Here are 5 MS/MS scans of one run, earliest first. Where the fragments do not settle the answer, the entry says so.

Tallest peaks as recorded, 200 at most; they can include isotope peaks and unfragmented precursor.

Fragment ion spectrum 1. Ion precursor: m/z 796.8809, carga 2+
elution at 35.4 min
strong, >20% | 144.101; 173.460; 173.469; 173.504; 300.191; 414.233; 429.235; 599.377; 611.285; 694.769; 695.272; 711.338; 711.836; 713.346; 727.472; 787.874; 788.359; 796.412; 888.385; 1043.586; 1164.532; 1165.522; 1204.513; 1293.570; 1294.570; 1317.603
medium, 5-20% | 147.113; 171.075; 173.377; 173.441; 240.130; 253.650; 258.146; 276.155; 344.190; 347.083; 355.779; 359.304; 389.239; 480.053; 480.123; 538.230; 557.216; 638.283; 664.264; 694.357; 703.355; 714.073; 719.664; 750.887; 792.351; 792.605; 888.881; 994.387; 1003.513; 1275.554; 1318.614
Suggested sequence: LK[+58.0055]EC[+58.0055]C[+58.0055]DKPLLEK
Confidence: low, 50%
Peak assignments: {"1293.570": "y10+", "1294.570": "y10+ M+1", "1164.532": "y9+", "787.874": "parent-H2O++", "599.377": "y5+", "727.472": "y6+", "300.191": "b2+", "1317.603": "b10+", "429.235": "b3+", "1204.513": "b9+", "1275.554": "y10-H2O+", "994.387": "b7+", "1003.513": "y8+", "1318.614": "b10+ M+1", "258.146": "y2-H2O+", "638.283": "y10-H2O++", "389.239": "y3+", "276.155": "y2+", "147.113": "y1+"}

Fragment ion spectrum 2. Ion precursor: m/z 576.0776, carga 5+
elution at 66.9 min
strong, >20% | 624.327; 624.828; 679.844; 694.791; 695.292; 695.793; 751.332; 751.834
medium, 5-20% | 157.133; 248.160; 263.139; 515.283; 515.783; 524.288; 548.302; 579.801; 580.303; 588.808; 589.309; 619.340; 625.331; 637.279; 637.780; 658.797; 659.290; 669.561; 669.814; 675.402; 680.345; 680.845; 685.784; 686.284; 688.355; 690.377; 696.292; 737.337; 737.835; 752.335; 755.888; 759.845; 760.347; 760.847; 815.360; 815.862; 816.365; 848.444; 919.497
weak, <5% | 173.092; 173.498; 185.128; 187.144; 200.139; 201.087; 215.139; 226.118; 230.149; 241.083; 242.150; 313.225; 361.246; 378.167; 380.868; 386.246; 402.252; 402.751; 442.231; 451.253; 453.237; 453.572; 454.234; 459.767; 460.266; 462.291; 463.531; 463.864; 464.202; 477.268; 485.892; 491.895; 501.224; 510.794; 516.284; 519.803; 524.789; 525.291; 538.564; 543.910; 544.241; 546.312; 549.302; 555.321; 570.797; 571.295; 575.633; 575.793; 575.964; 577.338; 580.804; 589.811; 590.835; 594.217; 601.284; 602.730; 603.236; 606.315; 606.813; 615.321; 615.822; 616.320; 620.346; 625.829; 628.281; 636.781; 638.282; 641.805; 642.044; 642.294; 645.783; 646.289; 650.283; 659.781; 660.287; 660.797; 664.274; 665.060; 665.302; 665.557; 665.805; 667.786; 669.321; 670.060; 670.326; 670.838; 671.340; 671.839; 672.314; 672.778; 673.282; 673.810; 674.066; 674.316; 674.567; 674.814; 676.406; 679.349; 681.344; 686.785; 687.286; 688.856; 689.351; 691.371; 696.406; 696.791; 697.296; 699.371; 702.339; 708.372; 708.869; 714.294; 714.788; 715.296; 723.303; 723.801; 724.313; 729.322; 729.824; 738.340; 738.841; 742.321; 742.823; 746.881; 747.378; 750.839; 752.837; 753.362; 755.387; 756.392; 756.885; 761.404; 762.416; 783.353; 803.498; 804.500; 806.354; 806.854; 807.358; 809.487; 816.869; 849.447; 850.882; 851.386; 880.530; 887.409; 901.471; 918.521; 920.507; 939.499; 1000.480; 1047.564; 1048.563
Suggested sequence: ALQEAHQQTLDDLQAEEDKVNTLTK with a calcium ion in place of two protons (+37.947 Da); the site is not settled
Confidence: high, 90%
Peak assignments: {"694.791": "b12++", "695.292": "b12++ M+1", "624.327": "y11++", "695.793": "b12++ M+2", "624.828": "y11++ M+1", "679.844": "y12-NH3++", "751.332": "b13++", "751.834": "b13++ M+1", "680.345": "y12-NH3++ M+1", "588.808": "y10++", "815.360": "b14++", "815.862": "b14++ M+1", "625.331": "y11++ M+2", "637.279": "b11++", "515.283": "y9-H2O++", "752.335": "b13++ M+2", "579.801": "y10-H2O++", "675.402": "y6+", "515.783": "y9-H2O++ M+1", "157.133": "a2+", "248.160": "y2+", "696.292": "b12++ M+3", "680.845": "y12-NH3++ M+2", "524.288": "y9++", "686.284": "b12-NH3++", "589.309": "y10++ M+1", "580.303": "y10-H2O++ M+1", "637.780": "b11++ M+1", "816.365": "b14++ M+2", "685.784": "b12-H2O++", "688.355": "y12++", "918.521": "y8+", "459.767": "y8++", "679.349": "y12-H2O++", "688.856": "y12++ M+1", "580.804": "y10-H2O++ M+2", "524.789": "y9++ M+1", "173.092": "int EA-CO", "686.785": "b12-NH3++ M+1", "1047.564": "y9+", "201.087": "int EA", "187.144": "int TL-CO", "803.498": "y7+", "589.811": "y10++ M+2", "752.837": "b13++ M+3", "625.829": "y11++ M+3", "615.321": "y11-H2O++", "806.854": "b14-NH3++", "460.266": "y8++ M+1", "638.282": "b11++ M+2", "676.406": "y6+ M+1", "1048.563": "y9+ M+1", "185.128": "b2+", "462.291": "y4+", "361.246": "y3+", "807.358": "b14-NH3++ M+1", "850.882": "b15++", "851.386": "b15++ M+1", "525.291": "y9++ M+2", "816.869": "b14++ M+3", "230.149": "y2-H2O+", "402.252": "y7++", "742.823": "b13-NH3++", "681.344": "y12-NH3++ M+3", "687.286": "b12-NH3++ M+2", "804.500": "y7+ M+1", "806.354": "b14-H2O++", "615.822": "y11-H2O++ M+1", "442.231": "b4+", "215.139": "int TL", "516.284": "y9-H2O++ M+2", "402.751": "y7++ M+1", "742.321": "b13-H2O++", "242.150": "int LQ", "451.253": "y8-NH3++", "616.320": "y11-H2O++ M+2"}

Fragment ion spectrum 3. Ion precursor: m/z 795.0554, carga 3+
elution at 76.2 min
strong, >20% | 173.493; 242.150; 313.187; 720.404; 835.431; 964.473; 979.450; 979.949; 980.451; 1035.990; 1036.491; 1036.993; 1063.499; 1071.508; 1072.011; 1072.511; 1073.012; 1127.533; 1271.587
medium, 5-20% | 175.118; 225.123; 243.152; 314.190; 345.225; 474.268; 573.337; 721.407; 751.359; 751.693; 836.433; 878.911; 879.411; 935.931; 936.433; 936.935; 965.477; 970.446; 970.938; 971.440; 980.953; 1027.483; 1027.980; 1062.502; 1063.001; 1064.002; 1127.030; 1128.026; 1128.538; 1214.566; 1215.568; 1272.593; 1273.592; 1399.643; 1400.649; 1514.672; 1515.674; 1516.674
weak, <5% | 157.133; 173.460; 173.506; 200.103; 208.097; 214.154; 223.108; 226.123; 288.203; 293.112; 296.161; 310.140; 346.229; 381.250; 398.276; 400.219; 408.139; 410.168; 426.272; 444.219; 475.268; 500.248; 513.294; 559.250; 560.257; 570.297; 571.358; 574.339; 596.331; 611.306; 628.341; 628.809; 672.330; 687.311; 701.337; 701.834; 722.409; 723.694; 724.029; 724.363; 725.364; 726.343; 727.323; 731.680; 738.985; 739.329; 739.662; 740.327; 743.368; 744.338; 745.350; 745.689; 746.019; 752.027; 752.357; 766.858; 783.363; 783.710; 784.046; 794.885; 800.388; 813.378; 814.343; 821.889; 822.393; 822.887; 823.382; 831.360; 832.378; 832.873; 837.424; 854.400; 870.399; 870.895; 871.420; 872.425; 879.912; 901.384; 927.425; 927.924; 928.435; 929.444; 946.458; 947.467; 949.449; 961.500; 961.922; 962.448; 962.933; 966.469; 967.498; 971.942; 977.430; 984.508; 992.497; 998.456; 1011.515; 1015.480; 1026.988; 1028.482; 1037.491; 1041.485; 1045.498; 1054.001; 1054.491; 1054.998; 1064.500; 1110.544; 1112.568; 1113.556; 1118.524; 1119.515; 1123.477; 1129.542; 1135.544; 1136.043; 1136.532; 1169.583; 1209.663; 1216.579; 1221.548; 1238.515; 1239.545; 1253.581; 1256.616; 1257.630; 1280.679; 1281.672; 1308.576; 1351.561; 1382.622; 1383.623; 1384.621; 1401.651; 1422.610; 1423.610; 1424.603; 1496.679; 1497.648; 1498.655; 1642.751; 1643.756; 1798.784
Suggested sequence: LQAISNNKDQGSYEDFVEGLR
Confidence: very high, 99%
Calculated monoisotopic mass: 2382.1452 Da
Peak assignments: {"1072.011": "y19++ M+1", "1071.508": "y19++", "1072.511": "y19++ M+2", "979.949": "y17++ M+1", "242.150": "b2+", "979.450": "y17++", "313.187": "b3+", "980.451": "y17++ M+2", "1036.491": "y18++ M+1", "835.431": "y7+", "1127.533": "y9+", "1035.990": "y18++", "964.473": "y8+", "1063.499": "y19-NH3++ M+1", "720.404": "y6+", "1073.012": "y19++ M+3", "1271.587": "y11+", "1036.993": "y18++ M+2", "1063.001": "y19-NH3++", "1272.593": "y11+ M+1", "225.123": "b2-NH3+", "474.268": "y4+", "1128.538": "y9+ M+1", "965.477": "y8+ M+1", "573.337": "y5+", "836.433": "y7+ M+1", "1514.672": "y13+", "345.225": "y3+", "1515.674": "y13+ M+1", "970.938": "y17-NH3++", "936.433": "y16++ M+1", "971.440": "y17-NH3++ M+1", "1064.002": "y19-NH3++ M+2", "1214.566": "y10+", "1399.643": "y12+", "721.407": "y6+ M+1", "1062.502": "y19-H2O++", "1027.980": "y18-NH3++ M+1", "1400.649": "y12+ M+1", "935.931": "y16++", "314.190": "b3+ M+1", "879.411": "y15++ M+1", "980.953": "y17++ M+3", "243.152": "b2+ M+1", "175.118": "y1+", "878.911": "y15++", "1215.568": "y10+ M+1", "1273.592": "y11+ M+2", "1127.030": "y20-NH3++", "970.446": "y17-H2O++", "936.935": "y16++ M+2", "1516.674": "y13+ M+2", "1027.483": "y18-NH3++", "1382.622": "y12-NH3+", "398.276": "a4+", "971.942": "y17-NH3++ M+2", "1037.491": "y18++ M+3", "426.272": "b4+", "1129.542": "y9+ M+2", "822.393": "y14++ M+1", "1383.623": "y12-NH3+ M+1", "1028.482": "y18-NH3++ M+2", "574.339": "y5+ M+1", "821.889": "y14++", "927.425": "y16-NH3++", "1026.988": "y18-H2O++", "879.912": "y15++ M+2", "946.458": "y8-H2O+", "1401.651": "y12+ M+2", "1064.500": "y19-NH3++ M+3", "984.508": "b9+", "475.268": "y4+ M+1", "1136.043": "y20++ M+1", "296.161": "b3-NH3+", "832.378": "b15++", "927.924": "y16-NH3++ M+1", "346.229": "y3+ M+1", "444.219": "int SNNK", "214.154": "a2+", "1135.544": "y20++", "1256.616": "b12+", "1642.751": "y14+", "1216.579": "y10+ M+2", "870.895": "y15-NH3++ M+1", "1498.655": "y13-NH3+ M+1", "947.467": "y8-H2O+ M+1", "1384.621": "y12-NH3+ M+2", "1112.568": "b10+", "870.399": "y15-NH3++", "832.873": "b15++ M+1", "1497.648": "y13-NH3+", "722.409": "y6+ M+2", "1643.756": "y14+ M+1", "408.139": "int YED", "288.203": "y2+", "293.112": "int YE", "813.378": "y14-NH3++", "400.219": "int QAIS", "200.103": "int QA", "1169.583": "b11+", "1253.581": "y11-H2O+", "1257.630": "b12+ M+1", "628.809": "b12++", "1496.679": "y13-H2O+", "701.337": "b13-H2O++", "701.834": "b13-H2O++ M+1"}

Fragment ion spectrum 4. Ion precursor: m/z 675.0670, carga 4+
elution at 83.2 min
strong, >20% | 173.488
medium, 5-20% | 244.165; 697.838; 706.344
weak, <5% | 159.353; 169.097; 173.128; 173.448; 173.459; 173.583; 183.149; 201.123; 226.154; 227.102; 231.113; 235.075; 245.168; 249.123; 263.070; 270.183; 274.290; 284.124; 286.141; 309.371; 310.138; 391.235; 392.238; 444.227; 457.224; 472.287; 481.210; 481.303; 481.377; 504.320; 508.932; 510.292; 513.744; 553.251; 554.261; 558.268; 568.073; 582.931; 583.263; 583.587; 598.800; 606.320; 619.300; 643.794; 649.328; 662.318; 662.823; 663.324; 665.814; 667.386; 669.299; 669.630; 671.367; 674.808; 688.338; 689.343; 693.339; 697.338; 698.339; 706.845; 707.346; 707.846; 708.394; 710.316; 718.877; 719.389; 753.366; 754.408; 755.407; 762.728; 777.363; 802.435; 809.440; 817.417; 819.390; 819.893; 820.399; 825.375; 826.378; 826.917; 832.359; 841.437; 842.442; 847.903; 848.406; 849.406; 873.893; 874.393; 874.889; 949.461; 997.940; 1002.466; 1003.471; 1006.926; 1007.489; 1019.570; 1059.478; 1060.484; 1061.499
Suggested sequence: ATFHTPFSHLGQSPEGC[+58.0055]SSYIFPK selected as M+1
Confidence: high, 90%
Calculated monoisotopic mass: 2695.2377 Da
Peak assignments: {"706.344": "b13++", "697.838": "b13-NH3++", "244.165": "y2+", "697.338": "b13-H2O++", "706.845": "b13++ M+1", "391.235": "y3+", "841.437": "y7+", "663.324": "b12++ M+1", "707.346": "b13++ M+2", "1060.484": "y9+ M+1", "848.406": "b16++ M+1", "698.339": "b13-NH3++ M+1", "842.442": "y7+ M+1", "819.893": "b15++ M+1", "754.408": "y6+", "662.823": "b12++", "1059.478": "y9+", "667.386": "y5+", "755.407": "y6+ M+1", "558.268": "b5+", "504.320": "y4+", "847.903": "b16++", "820.399": "b15++ M+2", "1002.466": "y8+", "1003.471": "y8+ M+1", "392.238": "y3+ M+1", "1006.926": "b19-NH3++", "819.390": "b15++", "707.846": "b13++ M+3", "284.124": "int PEG", "245.168": "y2+ M+1", "513.744": "b9++", "226.154": "y2-H2O+", "598.800": "b11++", "457.224": "b4+"}

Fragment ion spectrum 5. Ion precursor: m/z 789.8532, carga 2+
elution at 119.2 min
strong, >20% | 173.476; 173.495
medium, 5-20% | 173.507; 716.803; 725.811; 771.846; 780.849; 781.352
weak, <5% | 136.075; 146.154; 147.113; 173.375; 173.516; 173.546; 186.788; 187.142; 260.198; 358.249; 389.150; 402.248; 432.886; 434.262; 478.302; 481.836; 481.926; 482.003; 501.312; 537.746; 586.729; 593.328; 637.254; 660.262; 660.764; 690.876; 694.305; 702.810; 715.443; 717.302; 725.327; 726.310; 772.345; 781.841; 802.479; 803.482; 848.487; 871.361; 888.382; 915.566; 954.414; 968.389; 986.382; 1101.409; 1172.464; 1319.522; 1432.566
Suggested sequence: ENYAELLDDAFLK, carrying a calcium ion in place of two protons (+37.947 Da) at an undetermined site
Confidence: low, 40%
Peak assignments: {"780.849": "parent-H2O++", "781.352": "parent-H2O++ M+1", "260.198": "y2+", "593.328": "y5+", "1172.464": "b10+", "147.113": "y1+", "478.302": "y4+", "986.382": "b8+", "871.361": "b7+", "968.389": "b8-H2O+", "136.075": "imm. Y", "1319.522": "b11+", "1101.409": "b9+"}

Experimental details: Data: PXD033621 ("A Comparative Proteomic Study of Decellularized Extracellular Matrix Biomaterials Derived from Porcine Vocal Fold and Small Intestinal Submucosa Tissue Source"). The sample was taken from Sus scrofa. The study compares the proteomes of decellularized extracellular matrix (dECM) biomaterials from two porcine tissue sources. Native vocal fold tissue, vocal fold dECM, and a commercial small intestinal submucosa dECM were each analysed in six runs. Sample conditions: material: vocal fold; treatment: native (not decellularized). Proteins were cut into peptides with trypsin. MS instrument: Orbitrap Fusion.